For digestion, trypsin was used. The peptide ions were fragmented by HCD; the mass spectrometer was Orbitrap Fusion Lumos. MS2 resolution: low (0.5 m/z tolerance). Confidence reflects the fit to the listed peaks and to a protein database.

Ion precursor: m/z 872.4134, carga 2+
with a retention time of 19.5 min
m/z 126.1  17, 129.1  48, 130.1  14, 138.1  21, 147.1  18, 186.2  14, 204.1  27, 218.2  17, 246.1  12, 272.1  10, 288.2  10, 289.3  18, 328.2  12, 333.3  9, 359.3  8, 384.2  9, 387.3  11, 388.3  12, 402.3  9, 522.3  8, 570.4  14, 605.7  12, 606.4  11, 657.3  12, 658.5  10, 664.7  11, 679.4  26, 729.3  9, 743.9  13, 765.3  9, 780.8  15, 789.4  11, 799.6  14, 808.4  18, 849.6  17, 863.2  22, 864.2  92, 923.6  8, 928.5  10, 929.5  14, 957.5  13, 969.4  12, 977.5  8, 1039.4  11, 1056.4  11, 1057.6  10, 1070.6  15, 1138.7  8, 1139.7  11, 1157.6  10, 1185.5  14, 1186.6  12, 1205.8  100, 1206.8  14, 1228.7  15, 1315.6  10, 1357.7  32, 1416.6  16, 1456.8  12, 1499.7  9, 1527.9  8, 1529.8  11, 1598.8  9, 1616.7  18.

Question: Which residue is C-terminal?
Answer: Arginine, written R.

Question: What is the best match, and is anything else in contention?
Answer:
1) KSLTEEQYQDFEAR (confident, 99%)

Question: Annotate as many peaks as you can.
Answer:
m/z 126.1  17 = unassigned, 129.1  48 = unassigned, 130.1  14 = unassigned, 138.1  21 = unassigned, 147.1  18 = unassigned, 186.2  14 = unassigned, 204.1  27 = unassigned, 218.2  17 = unassigned, 246.1  12 = y2, 272.1  10 = unassigned, 288.2  10 = unassigned, 289.3  18 = unassigned, 328.2  12 = unassigned, 333.3  9 = unassigned, 359.3  8 = unassigned, 384.2  9 = unassigned, 387.3  11 = unassigned, 388.3  12 = unassigned, 402.3  9 = a4, 522.3  8 = y4, 570.4  14 = unassigned, 605.7  12 = unassigned, 606.4  11 = unassigned, 657.3  12 = unassigned, 658.5  10 = unassigned, 664.7  11 = unassigned, 679.4  26 = unassigned, 729.3  9 = unassigned, 743.9  13 = unassigned, 765.3  9 = y6, 780.8  15 = unassigned, 789.4  11 = unassigned, 799.6  14 = unassigned, 808.4  18 = y13++, 849.6  17 = unassigned, 863.2  22 = unassigned, 864.2  92 = parent-NH3++, 923.6  8 = unassigned, 928.5  10 = y7, 929.5  14 = unassigned, 957.5  13 = unassigned, 969.4  12 = unassigned, 977.5  8 = unassigned, 1039.4  11 = y8-NH3, 1056.4  11 = y8, 1057.6  10 = y8 isotope, 1070.6  15 = unassigned, 1138.7  8 = unassigned, 1139.7  11 = unassigned, 1157.6  10 = unassigned, 1185.5  14 = y9, 1186.6  12 = y9 isotope, 1205.8  100 = unassigned, 1206.8  14 = unassigned, 1228.7  15 = unassigned, 1315.6  10 = unassigned, 1357.7  32 = unassigned, 1416.6  16 = unassigned, 1456.8  12 = unassigned, 1499.7  9 = unassigned, 1527.9  8 = unassigned, 1529.8  11 = unassigned, 1598.8  9 = unassigned, 1616.7  18 = unassigned.

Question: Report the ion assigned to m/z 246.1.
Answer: The peak at m/z 246.1 is y2: the last 2 residues (AR), charge 1+.